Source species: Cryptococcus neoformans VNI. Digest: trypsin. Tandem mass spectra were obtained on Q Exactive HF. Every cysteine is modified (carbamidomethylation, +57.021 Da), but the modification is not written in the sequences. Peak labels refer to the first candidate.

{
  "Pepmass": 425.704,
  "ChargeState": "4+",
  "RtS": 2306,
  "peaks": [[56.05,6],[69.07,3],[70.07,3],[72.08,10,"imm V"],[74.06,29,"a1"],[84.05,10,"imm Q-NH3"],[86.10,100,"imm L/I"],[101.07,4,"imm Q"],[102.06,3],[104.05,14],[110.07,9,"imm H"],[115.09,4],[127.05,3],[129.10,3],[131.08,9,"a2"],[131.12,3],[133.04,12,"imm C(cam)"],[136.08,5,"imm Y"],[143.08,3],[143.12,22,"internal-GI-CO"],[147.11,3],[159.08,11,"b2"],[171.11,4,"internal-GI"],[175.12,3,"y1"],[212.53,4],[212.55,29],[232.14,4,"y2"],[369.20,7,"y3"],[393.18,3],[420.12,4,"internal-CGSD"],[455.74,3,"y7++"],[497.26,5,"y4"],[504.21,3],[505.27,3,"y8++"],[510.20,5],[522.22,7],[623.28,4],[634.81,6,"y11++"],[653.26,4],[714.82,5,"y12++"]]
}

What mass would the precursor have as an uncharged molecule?
The m/z less the proton mass (1.00728), all multiplied by 4, is 1698.787 Da.

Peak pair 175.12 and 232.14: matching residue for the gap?
Taking the difference yields 57.02, in agreement with glycine (G), residue mass 57.02.

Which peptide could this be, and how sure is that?
1. TGICGSDVHYLQHGR [0.99]

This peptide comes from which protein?
Chlorophyll synthesis pathway protein BchC (CNAG_00115, J9VFX5), residues 42 to 56.

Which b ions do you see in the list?
b2.

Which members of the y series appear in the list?
y1, y2, y3, y4, y7, y8, y11 and y12.